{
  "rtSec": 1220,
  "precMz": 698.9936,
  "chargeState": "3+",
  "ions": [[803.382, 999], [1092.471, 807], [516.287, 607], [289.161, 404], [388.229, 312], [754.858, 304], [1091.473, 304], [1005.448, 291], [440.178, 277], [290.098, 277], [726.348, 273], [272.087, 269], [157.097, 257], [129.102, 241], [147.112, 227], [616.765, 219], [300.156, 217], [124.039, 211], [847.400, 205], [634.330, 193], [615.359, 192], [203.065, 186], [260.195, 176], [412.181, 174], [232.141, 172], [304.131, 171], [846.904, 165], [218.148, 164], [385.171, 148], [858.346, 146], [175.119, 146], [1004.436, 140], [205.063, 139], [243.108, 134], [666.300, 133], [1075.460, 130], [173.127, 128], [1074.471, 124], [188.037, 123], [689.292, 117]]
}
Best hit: SDSLSPGPTDSDTDKSSTVAK, 90%
Monoisotopic mass: 2093.9601 Da
Precursor error: -0.5 ppm
Measured neutral mass: 2093.959 Da
Order not shown by the fragments: S1-D2, P8-V19
Fragment assignments: 129.102 = y(1)-H2O; 147.112 = y(1); 203.065 = b(2); 218.148 = y(2); 272.087 = b(3)-H2O; 290.098 = b(3); 385.171 = b(4)-H2O; 726.348 = y(14)++; 754.858 = y(15)++; 803.382 = y(16)++; 846.904 = y(17)++; 847.400 = y(17)++ isotope

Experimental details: Sample source (organism): Arabidopsis thaliana. Enzyme: trypsin. The spectra come from Orbitrap Exploris 480, and fragmentation was by HCD.